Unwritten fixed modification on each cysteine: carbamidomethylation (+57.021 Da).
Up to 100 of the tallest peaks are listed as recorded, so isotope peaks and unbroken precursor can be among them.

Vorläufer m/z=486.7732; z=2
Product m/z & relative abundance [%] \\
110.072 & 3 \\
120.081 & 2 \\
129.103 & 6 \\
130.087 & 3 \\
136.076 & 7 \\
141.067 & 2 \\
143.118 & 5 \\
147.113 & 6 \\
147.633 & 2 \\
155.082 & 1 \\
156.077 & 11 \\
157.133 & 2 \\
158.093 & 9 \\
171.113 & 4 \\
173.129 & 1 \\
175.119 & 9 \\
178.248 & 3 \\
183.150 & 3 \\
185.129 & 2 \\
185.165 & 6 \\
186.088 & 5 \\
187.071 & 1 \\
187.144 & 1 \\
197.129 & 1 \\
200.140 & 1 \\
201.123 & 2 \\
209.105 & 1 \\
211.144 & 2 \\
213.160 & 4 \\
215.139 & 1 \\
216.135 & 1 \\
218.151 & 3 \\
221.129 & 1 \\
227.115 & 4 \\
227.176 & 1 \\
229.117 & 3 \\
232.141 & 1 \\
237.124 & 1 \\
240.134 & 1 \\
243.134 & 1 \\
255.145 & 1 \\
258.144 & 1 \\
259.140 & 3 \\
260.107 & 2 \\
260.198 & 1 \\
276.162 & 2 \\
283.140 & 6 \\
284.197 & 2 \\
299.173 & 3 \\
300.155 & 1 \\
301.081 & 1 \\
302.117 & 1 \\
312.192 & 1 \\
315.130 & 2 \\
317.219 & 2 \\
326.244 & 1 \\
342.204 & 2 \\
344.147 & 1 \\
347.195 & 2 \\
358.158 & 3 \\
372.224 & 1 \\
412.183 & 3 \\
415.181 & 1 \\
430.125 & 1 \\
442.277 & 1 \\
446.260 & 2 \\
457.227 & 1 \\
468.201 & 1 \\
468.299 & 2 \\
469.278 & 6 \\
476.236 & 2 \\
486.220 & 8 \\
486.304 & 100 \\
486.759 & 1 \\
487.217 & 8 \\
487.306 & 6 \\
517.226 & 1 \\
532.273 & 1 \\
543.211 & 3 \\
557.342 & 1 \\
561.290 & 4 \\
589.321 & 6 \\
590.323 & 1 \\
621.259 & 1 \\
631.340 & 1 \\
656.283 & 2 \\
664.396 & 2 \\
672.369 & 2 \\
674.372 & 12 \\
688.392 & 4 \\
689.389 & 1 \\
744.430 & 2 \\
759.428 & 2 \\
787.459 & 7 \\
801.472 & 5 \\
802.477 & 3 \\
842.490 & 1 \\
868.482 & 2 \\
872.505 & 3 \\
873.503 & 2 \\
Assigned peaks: [(147.113, "y1 +K"), (218.151, "y2 +A"), (317.219, "y3 +V"), (446.260, "y4 +E"), (561.290, "y5 +D"), (674.372, "y6 +L"), (787.459, "y7 +I"), (186.088, "b2 +NA"), (299.173, "b3 +I"), (129.103, "y1-H2O"), (130.087, "y1-NH3"), (200.140, "y2-H2O"), (201.123, "y2-NH3"), (158.093, "a2"), (300.155, "internal EVA"), (342.204, "internal ILD"), (344.147, "internal DEV"), (415.181, "internal DEVA"), (457.227, "internal LDEV")]
Interpretation: NAILDEVAK
Confidence: 0.99
Mods: none | Matched intensity: 19% | Backbone bonds with an ion: 7 of 8 | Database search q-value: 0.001 | Neutral mass: 971.532 Da | Stretches of unproven order: N1-A2

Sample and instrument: The sample is from Moorella thermoacetica ATCC 39073. Proteomics of the Moorella thermoacetica-CdS photosynthetic biohybrid system, aiming to clarify electron transport, CO2 fixation and energy production. Cleaved with trypsin. The fragmentation method was HCD, and the measurements were made on Orbitrap Fusion Lumos.